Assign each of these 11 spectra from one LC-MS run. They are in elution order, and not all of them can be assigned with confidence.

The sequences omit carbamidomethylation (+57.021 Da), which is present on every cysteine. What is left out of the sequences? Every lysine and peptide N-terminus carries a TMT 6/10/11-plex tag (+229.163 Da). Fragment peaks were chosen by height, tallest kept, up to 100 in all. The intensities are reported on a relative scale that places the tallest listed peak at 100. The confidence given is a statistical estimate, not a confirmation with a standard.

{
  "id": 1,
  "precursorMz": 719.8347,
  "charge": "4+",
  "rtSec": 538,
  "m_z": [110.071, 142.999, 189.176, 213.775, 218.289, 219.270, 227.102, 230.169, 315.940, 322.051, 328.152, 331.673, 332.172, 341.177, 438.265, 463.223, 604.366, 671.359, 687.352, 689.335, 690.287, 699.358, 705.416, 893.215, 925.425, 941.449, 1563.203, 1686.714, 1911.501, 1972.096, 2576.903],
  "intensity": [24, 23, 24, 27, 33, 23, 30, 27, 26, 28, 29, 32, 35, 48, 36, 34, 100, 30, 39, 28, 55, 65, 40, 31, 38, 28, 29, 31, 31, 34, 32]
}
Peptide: AHSSSPETGM[Oxidation]SDGQQCQHTPMK as its M+1 isotope (0.45) / AHSSSP[Oxidation]ETGMSDGQQCQHTPMK as its M+1 isotope (0.15)
Measured neutral mass: 2875.310 Da (M+1 peak)
Peak annotations under the best match: 604.366 = y3; 699.358 = b5; 341.177 = b5-H2O++; 705.416 = y4; 925.425 = y14++; 438.265 = b2; 328.152 = PET internal; 230.169 = whole tag; 110.071 = imm H

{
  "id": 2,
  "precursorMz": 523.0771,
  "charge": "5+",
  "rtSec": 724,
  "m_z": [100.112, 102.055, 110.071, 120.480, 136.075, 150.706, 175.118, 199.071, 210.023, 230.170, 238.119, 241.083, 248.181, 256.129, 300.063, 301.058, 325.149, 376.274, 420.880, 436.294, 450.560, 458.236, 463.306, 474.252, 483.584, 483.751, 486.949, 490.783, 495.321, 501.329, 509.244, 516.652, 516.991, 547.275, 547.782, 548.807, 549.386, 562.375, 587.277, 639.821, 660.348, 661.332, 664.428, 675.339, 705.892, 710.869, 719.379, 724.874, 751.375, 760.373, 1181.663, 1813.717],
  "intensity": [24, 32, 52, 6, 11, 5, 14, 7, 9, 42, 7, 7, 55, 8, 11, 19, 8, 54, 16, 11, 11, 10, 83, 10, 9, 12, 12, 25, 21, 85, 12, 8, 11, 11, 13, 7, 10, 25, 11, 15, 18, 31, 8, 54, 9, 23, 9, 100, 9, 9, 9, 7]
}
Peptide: SSDGRPHQPSAVPTGSEEVSK as its M+1 isotope (0.90)
Molecular formula: C104[13C]8H182N30[15N]2O39 | From protein: ARF guanine nucleotide exchange factor 1 (ARFGEF1, A0A8V0XC58) | Position in protein: 1592-1612 | Measured neutral mass: 2610.349 Da (M+1 peak)
Peak annotations: 724.874 = b12++; 463.306 = y2; 376.274 = y1; 675.339 = b11++; 110.071 = imm H; 230.170 = whole tag; 102.055 = imm E; 562.375 = y3; 639.821 = b10++; 547.782 = b8++; 483.751 = b7++; 450.560 = b11+++; 483.584 = b12+++; 256.129 = PSA internal; 238.119 = PSA-H2O internal

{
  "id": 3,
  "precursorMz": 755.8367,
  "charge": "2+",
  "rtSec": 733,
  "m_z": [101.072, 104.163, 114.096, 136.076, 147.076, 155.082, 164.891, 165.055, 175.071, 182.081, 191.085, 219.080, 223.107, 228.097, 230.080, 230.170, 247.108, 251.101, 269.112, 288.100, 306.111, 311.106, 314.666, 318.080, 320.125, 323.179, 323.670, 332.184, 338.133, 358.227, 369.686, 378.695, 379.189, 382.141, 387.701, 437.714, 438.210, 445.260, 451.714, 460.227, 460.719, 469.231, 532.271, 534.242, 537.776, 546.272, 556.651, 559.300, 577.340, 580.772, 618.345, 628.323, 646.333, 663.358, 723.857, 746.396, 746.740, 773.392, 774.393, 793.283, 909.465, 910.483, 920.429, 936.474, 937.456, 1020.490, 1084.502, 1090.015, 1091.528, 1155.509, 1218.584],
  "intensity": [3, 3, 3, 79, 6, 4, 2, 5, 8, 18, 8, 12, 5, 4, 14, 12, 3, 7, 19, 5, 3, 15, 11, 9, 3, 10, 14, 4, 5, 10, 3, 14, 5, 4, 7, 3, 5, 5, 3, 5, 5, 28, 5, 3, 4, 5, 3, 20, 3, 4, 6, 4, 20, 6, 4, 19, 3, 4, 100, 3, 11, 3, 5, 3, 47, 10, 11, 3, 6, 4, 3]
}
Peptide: QSNSQYM[Oxidation]ASSY (0.99)
Molecular formula: C60[13C]4H96N15[15N]O24S | Measured neutral mass: 1509.659 Da | Peptide ends: one end was not made by the enzyme
Peak annotations: 774.393 = b5; 136.076 = imm Y; 937.456 = b6; 559.300 = b3; 646.333 = b4; 746.396 = a5; 269.112 = y2; 182.081 = y1; 311.106 = YM[Oxidation] internal; 219.080 = M[Oxidation]A internal; 230.170 = whole tag; 909.465 = a6; 1020.490 = b7-CH4SO; 358.227 = b1; 175.071 = SS internal; 191.085 = M[Oxidation]A-CO internal; 251.101 = y2-H2O; 147.076 = SS-CO internal; 1091.528 = b8-CH4SO; 445.260 = b2; 288.100 = M[Oxidation]AS-H2O internal; 338.133 = y3-H2O; 920.429 = b6-NH3; 628.323 = b4-H2O; 382.141 = YM[Oxidation]A internal; 306.111 = M[Oxidation]AS internal; 101.072 = imm Q

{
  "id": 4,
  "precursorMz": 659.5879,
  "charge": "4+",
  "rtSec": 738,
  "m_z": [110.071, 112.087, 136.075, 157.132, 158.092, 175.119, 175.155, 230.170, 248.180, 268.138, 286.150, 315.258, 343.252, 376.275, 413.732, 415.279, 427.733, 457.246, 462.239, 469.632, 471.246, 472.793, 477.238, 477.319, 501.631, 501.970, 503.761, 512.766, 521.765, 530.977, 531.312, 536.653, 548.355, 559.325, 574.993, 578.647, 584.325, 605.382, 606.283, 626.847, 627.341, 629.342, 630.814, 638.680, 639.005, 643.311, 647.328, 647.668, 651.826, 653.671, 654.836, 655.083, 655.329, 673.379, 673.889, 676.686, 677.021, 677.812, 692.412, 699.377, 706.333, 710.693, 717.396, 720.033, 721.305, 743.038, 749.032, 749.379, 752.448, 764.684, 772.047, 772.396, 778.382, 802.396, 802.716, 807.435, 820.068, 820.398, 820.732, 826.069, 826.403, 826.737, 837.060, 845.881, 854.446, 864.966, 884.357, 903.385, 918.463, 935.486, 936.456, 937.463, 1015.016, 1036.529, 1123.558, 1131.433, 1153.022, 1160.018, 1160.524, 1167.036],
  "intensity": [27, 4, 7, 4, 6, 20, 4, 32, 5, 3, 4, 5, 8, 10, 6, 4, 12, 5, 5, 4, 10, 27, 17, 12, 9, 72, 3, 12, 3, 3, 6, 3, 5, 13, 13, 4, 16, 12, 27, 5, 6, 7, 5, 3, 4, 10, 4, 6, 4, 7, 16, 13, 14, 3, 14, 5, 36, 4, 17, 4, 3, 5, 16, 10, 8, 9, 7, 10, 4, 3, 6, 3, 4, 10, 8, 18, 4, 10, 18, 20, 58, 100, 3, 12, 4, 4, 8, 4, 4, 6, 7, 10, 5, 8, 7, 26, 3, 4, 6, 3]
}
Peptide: IKEDKSDSCYDESSQR as its M+1 isotope (0.99)
Molecular formula: C101[13C]12H183N26[15N]3O40S | From protein: Nuclear speckle splicing regulatory protein 1 (NSRP1, A0A8V1ANF7) | Position in protein: 206-221 | Measured neutral mass: 2634.322 Da (M+1 peak)
Peak annotations: 501.970 = b7+++; 677.021 = b11+++; 230.170 = whole tag; 606.283 = y5; 472.793 = b4++; 1131.433 = y9; 175.119 = y1; 820.732 = b15+++; 477.238 = y4; 654.836 = precursor-H2O++++; 584.325 = b9+++; 655.329 = precursor-NH3++++ 13C; 655.083 = precursor-NH3++++; 845.881 = y12++; 720.033 = b12+++; 721.305 = y6; 343.252 = b1; 884.357 = y7; 136.075 = imm Y; 749.032 = b13+++; 531.312 = b8+++ 13C; 158.092 = y1-NH3; 315.258 = a1; 1015.016 = b11++; 415.279 = b3++; 752.448 = b7++; 112.087 = imm R-NH3; 286.150 = y2-NH3; 903.385 = y13++; 638.680 = b10+++; 764.684 = y15+++; 530.977 = b8+++

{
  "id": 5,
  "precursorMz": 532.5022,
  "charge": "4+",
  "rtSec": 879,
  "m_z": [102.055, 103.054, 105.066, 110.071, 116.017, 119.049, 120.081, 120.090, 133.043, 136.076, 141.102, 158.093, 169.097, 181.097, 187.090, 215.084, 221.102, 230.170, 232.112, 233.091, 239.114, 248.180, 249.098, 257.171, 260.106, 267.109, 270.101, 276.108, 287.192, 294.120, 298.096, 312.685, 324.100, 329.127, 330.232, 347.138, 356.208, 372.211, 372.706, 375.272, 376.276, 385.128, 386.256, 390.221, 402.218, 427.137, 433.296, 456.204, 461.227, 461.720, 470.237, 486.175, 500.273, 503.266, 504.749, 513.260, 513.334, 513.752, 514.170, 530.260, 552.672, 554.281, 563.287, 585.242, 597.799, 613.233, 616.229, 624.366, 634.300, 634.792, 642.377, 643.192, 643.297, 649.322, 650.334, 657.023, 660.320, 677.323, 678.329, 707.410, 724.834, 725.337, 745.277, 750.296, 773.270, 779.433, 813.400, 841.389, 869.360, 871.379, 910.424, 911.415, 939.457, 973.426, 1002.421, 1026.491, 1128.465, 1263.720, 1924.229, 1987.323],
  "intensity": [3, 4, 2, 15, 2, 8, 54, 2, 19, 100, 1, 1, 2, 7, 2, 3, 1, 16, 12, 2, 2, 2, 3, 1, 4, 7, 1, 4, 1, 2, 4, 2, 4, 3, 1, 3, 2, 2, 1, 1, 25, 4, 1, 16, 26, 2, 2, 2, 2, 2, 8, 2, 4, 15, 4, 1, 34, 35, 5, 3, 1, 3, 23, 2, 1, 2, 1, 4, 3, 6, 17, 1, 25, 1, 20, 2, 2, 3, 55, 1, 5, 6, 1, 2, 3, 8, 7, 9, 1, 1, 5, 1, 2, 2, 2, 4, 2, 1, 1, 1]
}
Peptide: GDEFYCVSCHEHK as its M+1 isotope (0.99)
Molecular formula: C86[13C]8H138N22[15N]2O28S2 | From protein: Four and a half LIM domains protein 1 (FHL1, A0A8V0YQA1) | Position in protein: 257-269 | Measured neutral mass: 2125.980 Da (M+1 peak)
Peak annotations: 136.076 = imm Y; 678.329 = b4; 120.081 = imm F; 513.752 = y6++; 513.334 = y2; 402.218 = b2; 376.276 = y1; 643.297 = y8++; 563.287 = y7++; 650.334 = a4; 133.043 = imm C(cam); 642.377 = y3; 390.221 = y4++; 230.170 = whole tag; 110.071 = imm H; 503.266 = a3; 232.112 = CV-CO internal; 841.389 = b5; 470.237 = y5++; 779.433 = y4; 813.400 = a5; 267.109 = HE internal; 725.337 = y9++ 13C; 634.792 = y8-NH3++; 724.834 = y9++; 514.170 = SCHE internal; 260.106 = CV internal; 504.749 = y6-H2O++; 298.096 = CH internal; 624.366 = y3-H2O; 324.100 = YC internal; 1026.491 = y6; 385.128 = SCH internal; 634.300 = y8-H2O++; 554.281 = y7-H2O++; 347.138 = CVS internal; 329.127 = CVS-H2O internal; 249.098 = HE-H2O internal; 102.055 = imm E; 312.685 = y3-H2O++; 461.227 = y5-H2O++; 427.137 = CHE internal; 660.320 = b4-H2O; 461.720 = y5-NH3++; 239.114 = HE-CO internal; 939.457 = y5; 287.192 = b1; 270.101 = CH-CO internal; 257.171 = y2++

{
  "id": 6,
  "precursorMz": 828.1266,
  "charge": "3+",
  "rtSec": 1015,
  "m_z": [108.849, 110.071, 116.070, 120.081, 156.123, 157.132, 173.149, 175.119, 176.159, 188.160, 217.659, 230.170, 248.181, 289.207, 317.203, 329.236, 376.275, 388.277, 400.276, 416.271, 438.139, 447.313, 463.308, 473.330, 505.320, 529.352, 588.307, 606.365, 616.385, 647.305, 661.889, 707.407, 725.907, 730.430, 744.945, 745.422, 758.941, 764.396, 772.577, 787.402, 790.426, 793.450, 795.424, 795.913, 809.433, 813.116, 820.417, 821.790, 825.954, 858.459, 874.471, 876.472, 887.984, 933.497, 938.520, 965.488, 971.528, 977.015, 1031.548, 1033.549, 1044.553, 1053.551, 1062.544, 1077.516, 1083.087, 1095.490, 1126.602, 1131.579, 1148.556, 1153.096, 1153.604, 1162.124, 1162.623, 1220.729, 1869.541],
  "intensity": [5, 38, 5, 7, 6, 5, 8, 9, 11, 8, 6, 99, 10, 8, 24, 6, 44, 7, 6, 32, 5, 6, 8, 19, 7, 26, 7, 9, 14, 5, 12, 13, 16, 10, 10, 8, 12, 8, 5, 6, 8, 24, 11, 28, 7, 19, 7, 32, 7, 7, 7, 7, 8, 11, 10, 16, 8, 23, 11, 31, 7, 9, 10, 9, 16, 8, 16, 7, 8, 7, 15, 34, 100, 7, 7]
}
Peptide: SVLSNTAEQKEETTEK as its M+1 isotope (0.99)
Molecular formula: C97[13C]12H184N23[15N]3O38 | From protein: Protein phosphatase 1 regulatory subunit 21 (PPP1R21, Q5ZL12) | Position in protein: 617-632 | Measured neutral mass: 2481.358 Da (M+1 peak)
Peak annotations: 230.170 = whole tag; 376.275 = y1; 821.790 = precursor-H2O+++; 416.271 = b2; 1033.549 = y14++; 529.352 = b3; 317.203 = b1; 977.015 = y13++; 965.488 = y6; 1083.087 = y15++; 725.907 = y8++; 616.385 = b4; 707.407 = y4; 758.941 = b10++; 661.889 = y7++; 933.497 = y12++; 1031.548 = b8; 938.520 = b13++; 730.430 = b5; 606.365 = y3; 1053.551 = b15++; 790.426 = y9++; 289.207 = a1; 887.984 = b12++; 388.277 = a2; 505.320 = y2; 825.954 = y10++; 1044.553 = b15-H2O++; 876.472 = y11++

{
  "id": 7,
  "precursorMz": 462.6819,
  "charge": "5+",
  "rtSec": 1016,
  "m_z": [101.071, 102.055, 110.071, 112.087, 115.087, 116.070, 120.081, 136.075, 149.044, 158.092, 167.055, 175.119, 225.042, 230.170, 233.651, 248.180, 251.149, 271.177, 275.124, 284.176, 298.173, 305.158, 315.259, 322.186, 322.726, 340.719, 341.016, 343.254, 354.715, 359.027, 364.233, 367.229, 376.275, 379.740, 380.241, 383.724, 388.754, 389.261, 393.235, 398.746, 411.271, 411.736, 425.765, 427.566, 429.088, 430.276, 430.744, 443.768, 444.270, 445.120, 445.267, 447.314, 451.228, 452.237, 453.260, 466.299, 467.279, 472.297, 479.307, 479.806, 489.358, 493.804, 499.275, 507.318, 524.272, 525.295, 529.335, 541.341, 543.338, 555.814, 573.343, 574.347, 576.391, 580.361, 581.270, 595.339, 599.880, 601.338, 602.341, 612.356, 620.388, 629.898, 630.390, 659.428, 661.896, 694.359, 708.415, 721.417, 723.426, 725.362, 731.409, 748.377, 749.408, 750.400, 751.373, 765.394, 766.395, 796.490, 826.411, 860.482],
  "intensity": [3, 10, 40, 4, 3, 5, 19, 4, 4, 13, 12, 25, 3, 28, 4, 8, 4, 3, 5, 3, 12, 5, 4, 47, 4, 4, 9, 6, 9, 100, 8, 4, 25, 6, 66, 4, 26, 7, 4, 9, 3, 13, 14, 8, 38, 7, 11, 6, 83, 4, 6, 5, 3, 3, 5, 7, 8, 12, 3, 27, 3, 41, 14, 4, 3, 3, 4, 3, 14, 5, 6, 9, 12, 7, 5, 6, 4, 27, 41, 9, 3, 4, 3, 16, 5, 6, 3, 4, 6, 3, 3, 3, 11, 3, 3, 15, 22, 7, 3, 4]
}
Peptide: GKDQVVILHHM[Oxidation]LSK as its M+1 isotope (0.99)
Molecular formula: C95[13C]12H181N24[15N]3O26S | From protein: RNA cytidine acetyltransferase (NAT10, A0A8V1A820) | Position in protein: 33-46 | Measured neutral mass: 2308.373 Da (M+1 peak)
Peak annotations: 444.270 = b4++; 380.241 = b3++; 493.804 = b5++; 110.071 = imm H; 230.170 = whole tag; 376.275 = y1; 659.428 = y4-CH4SO; 499.275 = y6++; 543.338 = b6++; 576.391 = y3; 430.744 = y5++; 398.746 = y5-CH4SO++; 612.356 = y8++; 467.279 = y6-CH4SO++; 364.233 = ILH internal; 796.490 = y5-CH4SO; 580.361 = y8-CH4SO++; 723.426 = y4; 555.814 = y7++; 661.896 = y9++; 599.880 = b7++; 322.726 = b2++; 860.482 = y5; 101.071 = imm Q

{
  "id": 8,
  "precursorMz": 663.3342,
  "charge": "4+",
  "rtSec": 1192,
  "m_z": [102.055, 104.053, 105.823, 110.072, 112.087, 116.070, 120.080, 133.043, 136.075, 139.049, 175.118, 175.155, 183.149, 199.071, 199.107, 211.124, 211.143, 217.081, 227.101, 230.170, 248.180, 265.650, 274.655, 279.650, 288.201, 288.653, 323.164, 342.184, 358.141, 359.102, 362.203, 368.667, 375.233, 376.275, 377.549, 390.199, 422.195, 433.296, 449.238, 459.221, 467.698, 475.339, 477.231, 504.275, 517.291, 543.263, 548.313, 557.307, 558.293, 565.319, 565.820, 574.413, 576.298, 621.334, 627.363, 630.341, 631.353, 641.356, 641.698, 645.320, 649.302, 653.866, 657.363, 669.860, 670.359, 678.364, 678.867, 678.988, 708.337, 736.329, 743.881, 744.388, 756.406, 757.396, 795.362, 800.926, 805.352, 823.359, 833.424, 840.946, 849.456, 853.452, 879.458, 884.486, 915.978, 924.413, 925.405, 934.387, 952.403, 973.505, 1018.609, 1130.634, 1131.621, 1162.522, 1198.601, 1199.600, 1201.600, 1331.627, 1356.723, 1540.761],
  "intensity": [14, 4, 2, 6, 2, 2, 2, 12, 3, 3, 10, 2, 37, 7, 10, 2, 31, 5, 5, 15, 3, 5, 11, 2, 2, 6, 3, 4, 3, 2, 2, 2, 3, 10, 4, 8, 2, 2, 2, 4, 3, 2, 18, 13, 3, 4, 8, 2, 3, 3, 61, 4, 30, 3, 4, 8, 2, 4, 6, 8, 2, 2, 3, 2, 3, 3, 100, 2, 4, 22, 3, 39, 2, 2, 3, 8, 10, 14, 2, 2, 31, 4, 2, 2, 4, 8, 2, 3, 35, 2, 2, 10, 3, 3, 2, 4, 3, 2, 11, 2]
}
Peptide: CSVCSEPIMPEPGKDETVR as its M+1 isotope (0.99)
Molecular formula: C105[13C]8H187N27[15N]2O37S3 | From protein: Zyxin (ZYX, Q04584) | Position in protein: 472-490 | Measured neutral mass: 2649.308 Da (M+1 peak)
Peak annotations: 678.867 = y10++; 565.820 = y8++; 744.388 = y11++; 183.149 = PI-CO internal; 952.403 = b6; 211.143 = PI internal; 849.456 = y13++; 576.298 = b3; 736.329 = b4; 477.231 = b2; 230.170 = whole tag; 823.359 = b5; 102.055 = imm E; 504.275 = y4; 133.043 = imm C(cam); 1356.723 = y10; 805.352 = b5-H2O; 175.118 = y1; 1130.634 = y8; 199.107 = EP-CO internal; 630.341 = y9++; 390.199 = b1; 924.413 = a6; 800.926 = y12++; 199.071 = SE-H2O internal; 227.101 = EP internal; 217.081 = SE internal; 459.221 = b2-H2O; 342.184 = PIM internal; 627.363 = PGKD internal; 377.549 = y8+++; 104.053 = imm M; 853.452 = PEPGKD internal; 708.337 = a4; 795.362 = a5; 934.387 = b6-H2O; 517.291 = y7++; 375.233 = y3; 621.334 = y9-H2O++; 358.141 = MPE internal; 558.293 = b3-H2O; 670.359 = y10-NH3++; 449.238 = a2; 669.860 = y10-H2O++; 557.307 = y8-NH3++; 112.087 = imm R-NH3; 840.946 = y13-NH3++; 362.203 = a1; 756.406 = PGKDE internal

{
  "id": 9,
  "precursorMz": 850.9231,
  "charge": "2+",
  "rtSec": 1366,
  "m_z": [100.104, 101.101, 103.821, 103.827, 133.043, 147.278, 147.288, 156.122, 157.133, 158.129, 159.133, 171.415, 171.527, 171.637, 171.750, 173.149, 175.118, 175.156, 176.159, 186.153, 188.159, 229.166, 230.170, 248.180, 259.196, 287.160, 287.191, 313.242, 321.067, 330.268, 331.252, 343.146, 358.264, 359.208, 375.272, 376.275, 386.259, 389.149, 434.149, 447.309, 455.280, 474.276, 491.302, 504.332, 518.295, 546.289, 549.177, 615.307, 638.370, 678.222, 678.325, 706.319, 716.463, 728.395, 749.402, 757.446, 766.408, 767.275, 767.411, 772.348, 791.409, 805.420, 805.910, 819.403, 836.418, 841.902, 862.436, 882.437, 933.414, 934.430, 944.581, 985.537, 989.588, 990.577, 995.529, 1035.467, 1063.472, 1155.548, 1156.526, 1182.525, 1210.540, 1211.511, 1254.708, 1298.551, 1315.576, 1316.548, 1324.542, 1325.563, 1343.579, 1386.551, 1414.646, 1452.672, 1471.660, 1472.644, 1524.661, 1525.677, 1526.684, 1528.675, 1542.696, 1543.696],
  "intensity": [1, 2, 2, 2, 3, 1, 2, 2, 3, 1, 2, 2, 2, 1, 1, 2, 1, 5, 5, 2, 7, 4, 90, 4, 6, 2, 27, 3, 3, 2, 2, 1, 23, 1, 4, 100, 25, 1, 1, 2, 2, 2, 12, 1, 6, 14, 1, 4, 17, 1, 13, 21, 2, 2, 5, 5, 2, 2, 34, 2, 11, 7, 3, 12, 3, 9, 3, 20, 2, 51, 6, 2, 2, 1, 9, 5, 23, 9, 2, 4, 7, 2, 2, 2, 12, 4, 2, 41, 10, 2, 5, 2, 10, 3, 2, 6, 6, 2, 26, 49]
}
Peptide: GVCCIDEFDK (0.99)
Molecular formula: C67[13C]8H119N15[15N]2O23S2 | Measured neutral mass: 1699.832 Da | Peptide ends: one end was not made by the enzyme
Peak annotations: 376.275 = y1; 230.170 = whole tag; 934.430 = b6; 1325.563 = b9; 767.411 = y4; 287.191 = b1; 386.259 = b2; 358.264 = a2; 1063.472 = b7; 706.319 = b4; 882.437 = y5; 638.370 = y3; 546.289 = b3; 678.325 = a4; 819.403 = b5; 1315.576 = y8; 491.302 = y2; 791.409 = a5; 995.529 = y6; 1155.548 = y7; 1210.540 = b8; 518.295 = a3; 259.196 = a1; 749.402 = y4-H2O; 1414.646 = y9; 321.067 = CC internal; 133.043 = imm C(cam); 1298.551 = y8-NH3; 474.276 = y2-NH3; 549.177 = CCID internal; 434.149 = CCI internal; 389.149 = CID internal

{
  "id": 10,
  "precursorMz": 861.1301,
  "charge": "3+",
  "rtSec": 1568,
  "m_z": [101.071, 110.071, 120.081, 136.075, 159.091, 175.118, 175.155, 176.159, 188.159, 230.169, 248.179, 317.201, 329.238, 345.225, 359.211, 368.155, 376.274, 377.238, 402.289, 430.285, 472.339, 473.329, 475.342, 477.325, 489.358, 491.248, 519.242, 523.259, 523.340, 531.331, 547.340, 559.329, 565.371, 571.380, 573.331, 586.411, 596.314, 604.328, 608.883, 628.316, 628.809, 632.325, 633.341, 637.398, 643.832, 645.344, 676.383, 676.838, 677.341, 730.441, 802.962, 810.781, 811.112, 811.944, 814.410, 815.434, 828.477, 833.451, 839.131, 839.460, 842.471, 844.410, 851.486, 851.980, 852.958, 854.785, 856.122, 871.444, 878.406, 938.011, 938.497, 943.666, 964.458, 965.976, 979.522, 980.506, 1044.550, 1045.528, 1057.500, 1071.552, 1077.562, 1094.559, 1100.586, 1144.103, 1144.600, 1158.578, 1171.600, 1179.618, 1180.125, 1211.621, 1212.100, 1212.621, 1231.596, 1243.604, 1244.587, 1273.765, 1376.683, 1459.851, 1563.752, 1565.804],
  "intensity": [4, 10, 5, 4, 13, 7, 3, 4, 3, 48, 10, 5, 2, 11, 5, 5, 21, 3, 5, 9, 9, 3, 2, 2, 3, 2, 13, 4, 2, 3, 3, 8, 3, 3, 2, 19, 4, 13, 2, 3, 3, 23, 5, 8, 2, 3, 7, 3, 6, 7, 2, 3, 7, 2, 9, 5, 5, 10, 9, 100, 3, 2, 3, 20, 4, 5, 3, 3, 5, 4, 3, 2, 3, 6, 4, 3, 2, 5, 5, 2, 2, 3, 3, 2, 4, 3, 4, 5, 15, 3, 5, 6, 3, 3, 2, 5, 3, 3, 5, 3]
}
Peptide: SIEM[Oxidation]GDGWWGSGEKPLK as its M+1 isotope (0.99)
Molecular formula: C108[13C]12H185N24[15N]3O33S | From protein: Epoxide hydrolase 1 (EPHX1L, E1C7F4) | Position in protein: 53-69 | Measured neutral mass: 2580.368 Da (M+1 peak)
Peak annotations: 839.460 = precursor-CH4SO+++; 230.169 = whole tag; 376.274 = y1; 851.980 = y11++; 586.411 = y3; 159.091 = imm W; 814.410 = b6-CH4SO; 472.339 = y4++; 430.285 = b2; 637.398 = y8++; 559.329 = b3; 730.441 = y9++; 317.201 = b1; 878.406 = b6; 854.785 = precursor-H2O+++; 1273.765 = y8; 402.289 = a2; 938.011 = y13++; 1459.851 = y9; 1094.559 = b16-NH3++; 489.358 = y2; 565.371 = y6++; 531.331 = a3; 943.666 = y4; 608.883 = y7++

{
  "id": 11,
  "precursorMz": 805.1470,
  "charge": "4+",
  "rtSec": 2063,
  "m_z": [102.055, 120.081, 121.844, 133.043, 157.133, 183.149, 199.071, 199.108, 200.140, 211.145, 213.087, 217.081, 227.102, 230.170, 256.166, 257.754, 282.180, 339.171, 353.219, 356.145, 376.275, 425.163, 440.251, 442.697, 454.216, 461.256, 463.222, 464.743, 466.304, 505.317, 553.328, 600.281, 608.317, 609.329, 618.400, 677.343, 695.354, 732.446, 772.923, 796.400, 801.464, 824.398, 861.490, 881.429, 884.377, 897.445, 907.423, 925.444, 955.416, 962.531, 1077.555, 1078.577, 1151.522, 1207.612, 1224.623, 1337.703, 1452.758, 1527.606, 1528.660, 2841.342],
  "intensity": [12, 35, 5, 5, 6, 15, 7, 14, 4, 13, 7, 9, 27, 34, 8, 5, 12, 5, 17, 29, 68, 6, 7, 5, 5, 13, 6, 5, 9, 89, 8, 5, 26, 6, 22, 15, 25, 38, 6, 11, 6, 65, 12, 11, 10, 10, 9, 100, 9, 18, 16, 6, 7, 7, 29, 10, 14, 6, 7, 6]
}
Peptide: SGSFSETPEECSPIAAIFDTENLEK as its M+1 isotope (0.99)
Molecular formula: C134[13C]8H220N30[15N]2O50S | From protein: Desmoplakin (DSP, A0A8V0Y884) | Position in protein: 2598-2622 | Measured neutral mass: 3216.559 Da (M+1 peak)
Peak annotations: 925.444 = b7; 505.317 = y2; 376.275 = y1; 824.398 = b6; 732.446 = y4; 120.081 = imm F; 230.170 = whole tag; 1224.623 = y8; 356.145 = PEE internal; 227.102 = PE internal; 608.317 = b4; 695.354 = b5; 618.400 = y3; 962.531 = y6; 353.219 = PIAA internal; 1077.555 = y7; 183.149 = PI-CO internal; 677.343 = b5-H2O; 199.108 = TP internal; 211.145 = PI internal; 461.256 = b3; 102.055 = imm E; 282.180 = PIA internal; 861.490 = y5; 796.400 = a6; 1337.703 = y9; 897.445 = a7; 907.423 = b7-H2O; 466.304 = PIAAI internal; 217.081 = SE internal; 256.166 = IAA internal; 1151.522 = b9; 199.071 = SE-H2O internal; 1207.612 = y8-NH3; 2841.342 = b24; 133.043 = imm C(cam)

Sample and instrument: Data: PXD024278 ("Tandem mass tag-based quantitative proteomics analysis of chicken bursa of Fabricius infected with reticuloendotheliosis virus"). Sample source (organism): Gallus gallus. The digest was prepared with trypsin. Precursors were fragmented using HCD; instrument: Q Exactive Plus.